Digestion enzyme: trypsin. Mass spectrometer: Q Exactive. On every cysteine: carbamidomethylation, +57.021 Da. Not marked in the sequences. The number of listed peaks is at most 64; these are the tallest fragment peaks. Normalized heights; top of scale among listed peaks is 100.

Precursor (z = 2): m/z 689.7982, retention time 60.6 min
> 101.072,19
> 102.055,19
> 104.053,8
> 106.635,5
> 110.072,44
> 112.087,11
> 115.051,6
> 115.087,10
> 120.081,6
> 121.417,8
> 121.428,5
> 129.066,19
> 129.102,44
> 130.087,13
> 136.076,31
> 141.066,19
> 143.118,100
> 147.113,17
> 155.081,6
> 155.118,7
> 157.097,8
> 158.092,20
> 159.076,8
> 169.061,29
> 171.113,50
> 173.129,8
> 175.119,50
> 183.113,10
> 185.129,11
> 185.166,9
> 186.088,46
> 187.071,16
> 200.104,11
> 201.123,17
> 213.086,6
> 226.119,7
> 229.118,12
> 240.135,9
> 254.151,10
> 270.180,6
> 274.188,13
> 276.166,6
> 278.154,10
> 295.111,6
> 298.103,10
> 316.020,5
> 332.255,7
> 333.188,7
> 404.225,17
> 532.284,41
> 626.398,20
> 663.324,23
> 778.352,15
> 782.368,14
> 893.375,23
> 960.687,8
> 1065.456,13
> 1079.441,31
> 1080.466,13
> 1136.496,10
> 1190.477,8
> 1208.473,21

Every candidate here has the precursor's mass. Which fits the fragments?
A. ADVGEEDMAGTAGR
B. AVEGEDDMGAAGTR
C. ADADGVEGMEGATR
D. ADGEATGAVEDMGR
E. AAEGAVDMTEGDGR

B

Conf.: 99%
Identified fragments: immonium E 102.055, immonium M 104.053, immonium R-NH3 112.087, a2 143.118, y1-NH3 158.092, b2 171.113, y1 175.119, internal-GAA 200.104, y2 276.166, y3 333.188, y4 404.225, y6 532.284, y7 663.324, y8 778.352, y9 893.375, y11 1079.441, y12-H2O 1190.477, y12 1208.473